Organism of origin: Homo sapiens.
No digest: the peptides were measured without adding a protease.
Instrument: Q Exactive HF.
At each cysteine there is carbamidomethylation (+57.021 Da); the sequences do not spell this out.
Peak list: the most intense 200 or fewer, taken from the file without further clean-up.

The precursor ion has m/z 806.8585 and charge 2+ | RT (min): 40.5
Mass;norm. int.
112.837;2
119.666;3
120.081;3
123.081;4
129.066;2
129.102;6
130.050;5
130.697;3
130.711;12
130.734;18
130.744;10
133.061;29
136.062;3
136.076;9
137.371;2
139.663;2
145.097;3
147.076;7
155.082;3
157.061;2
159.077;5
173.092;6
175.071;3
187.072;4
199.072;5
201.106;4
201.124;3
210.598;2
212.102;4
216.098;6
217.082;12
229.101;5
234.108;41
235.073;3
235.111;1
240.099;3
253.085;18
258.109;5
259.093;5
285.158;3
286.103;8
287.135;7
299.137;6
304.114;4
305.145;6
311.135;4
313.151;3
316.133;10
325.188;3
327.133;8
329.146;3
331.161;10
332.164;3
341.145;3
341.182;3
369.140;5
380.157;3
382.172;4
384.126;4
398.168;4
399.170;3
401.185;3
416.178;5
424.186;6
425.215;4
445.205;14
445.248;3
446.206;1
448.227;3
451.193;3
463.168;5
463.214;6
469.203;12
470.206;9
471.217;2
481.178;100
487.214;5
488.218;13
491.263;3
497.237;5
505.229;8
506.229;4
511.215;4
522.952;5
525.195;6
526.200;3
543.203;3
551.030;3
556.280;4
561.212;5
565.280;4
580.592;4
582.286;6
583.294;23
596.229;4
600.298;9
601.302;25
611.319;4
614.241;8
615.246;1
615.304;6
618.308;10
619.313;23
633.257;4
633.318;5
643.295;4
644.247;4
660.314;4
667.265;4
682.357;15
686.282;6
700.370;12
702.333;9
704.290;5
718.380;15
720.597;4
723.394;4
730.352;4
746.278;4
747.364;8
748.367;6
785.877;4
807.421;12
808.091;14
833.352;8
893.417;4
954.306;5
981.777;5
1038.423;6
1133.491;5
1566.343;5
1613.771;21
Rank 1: SSEEGAAAYNGIGTATN
Est. probability: 0.98
Runners-up: none
Modified residues: none
Calculated mass: 1611.7013 Da
Explained intensity: 23%
Cleavages seen: 9 of 16
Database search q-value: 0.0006
From protein: Beta-1-syntrophin (SNTB1, Q13884)
Species: Homo sapiens
Residues the ladder does not order: E4-A6, A7-Y9, G11-I12, G13-T14
Peak identities: y2 234.108 | y1 133.061 | y5-H2O 445.205 | y2-NH3 217.082 | internal GTAT 331.161 | Y immonium 136.076 | b7-H2O 614.241 | b3-H2O 286.103 | y8 747.364 | a2 147.076 | y3-H2O 287.135 | y7-H2O 615.304 | y5 463.214 | y2-H2O 216.098 | y8 M+1 748.367 | y3 305.145 | y7 633.318 | internal EGA 258.109 | b6 561.212 | b3 304.114 | b6-H2O 543.203 | internal EGAA 329.146 | internal EGA-H2O 240.099 | b2 175.071 | internal NGI 285.158 | internal GTAT M+1 332.164 | b2-H2O 157.061 | b7-H2O M+1 615.246 | y2 M+1 235.111 | y5-H2O M+1 446.206